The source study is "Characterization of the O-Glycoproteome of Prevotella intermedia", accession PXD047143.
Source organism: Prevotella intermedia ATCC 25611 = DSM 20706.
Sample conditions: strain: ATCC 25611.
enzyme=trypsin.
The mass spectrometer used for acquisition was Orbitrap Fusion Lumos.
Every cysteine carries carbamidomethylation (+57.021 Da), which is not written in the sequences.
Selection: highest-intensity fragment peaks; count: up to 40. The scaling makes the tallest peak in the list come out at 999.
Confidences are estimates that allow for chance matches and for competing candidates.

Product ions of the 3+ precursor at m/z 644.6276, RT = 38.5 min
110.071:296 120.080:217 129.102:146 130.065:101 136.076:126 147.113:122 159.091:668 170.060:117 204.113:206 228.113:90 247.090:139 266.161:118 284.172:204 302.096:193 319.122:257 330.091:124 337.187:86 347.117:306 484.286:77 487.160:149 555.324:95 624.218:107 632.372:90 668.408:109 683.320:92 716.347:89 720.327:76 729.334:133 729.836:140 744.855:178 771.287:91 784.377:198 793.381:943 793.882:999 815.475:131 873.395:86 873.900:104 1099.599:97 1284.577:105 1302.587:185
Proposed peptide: WCPGCGDHFFLASLHK
Reliability: 0.99
Competing matches: nothing close
Chemical formula: C88H122N24O22S2
Precursor error: +0.1 ppm
Cleavages seen: 11 of 15
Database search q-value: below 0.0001
Order not fixed by the main ion series: C5-D7, H8-F9, S13-L14
Assignments:
110.071  immonium H
120.080  immonium F
129.102  y1-H2O+
147.113  y1+
159.091  immonium W
266.161  y2-H2O+
284.172  y2+
319.122  a2+
347.117  b2+
484.286  y4+
487.160  int PGCGD
555.324  y5+
624.218  int PGCGDH
668.408  y6+
716.347  y12++
744.855  y13++
784.377  y14-H2O++
793.381  y14++
793.882  y14++ iso1
815.475  y7+
873.395  y15++
873.900  y15++ iso1
1099.599  y9+